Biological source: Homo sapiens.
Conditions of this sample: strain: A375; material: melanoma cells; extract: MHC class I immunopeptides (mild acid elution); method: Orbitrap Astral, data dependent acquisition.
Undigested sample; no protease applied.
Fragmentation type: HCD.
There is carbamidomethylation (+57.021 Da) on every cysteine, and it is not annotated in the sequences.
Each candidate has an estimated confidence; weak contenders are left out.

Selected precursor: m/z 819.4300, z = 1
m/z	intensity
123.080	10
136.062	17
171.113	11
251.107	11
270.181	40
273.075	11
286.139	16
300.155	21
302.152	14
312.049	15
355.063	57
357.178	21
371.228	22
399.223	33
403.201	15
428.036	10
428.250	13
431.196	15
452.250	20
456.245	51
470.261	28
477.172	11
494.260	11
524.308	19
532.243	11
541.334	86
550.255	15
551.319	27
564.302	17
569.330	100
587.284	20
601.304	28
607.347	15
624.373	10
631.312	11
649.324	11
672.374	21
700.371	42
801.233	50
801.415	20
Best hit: GIVEGLMT
Estimated confidence: very strong, 99%
Other contenders: n/a
Formula: C35H62N8O12S; Explained intensity: 62%; Bonds covered: 6 of 7; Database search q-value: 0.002
What each peak is:
- 171.113: b2
- 251.107: y2
- 270.181: b3
- 286.139: internal-VEG
- 300.155: internal-EGL
- 302.152: internal-GLM
- 371.228: a4
- 399.223: b4
- 403.201: y4-H2O
- 428.250: a5
- 431.196: internal-EGLM
- 456.245: b5
- 532.243: y5-H2O
- 541.334: a6
- 550.255: y5
- 551.319: b6-H2O
- 569.330: b6
- 631.312: y6-H2O
- 649.324: y6
- 672.374: a7
- 700.371: b7
- 801.415: p-H2O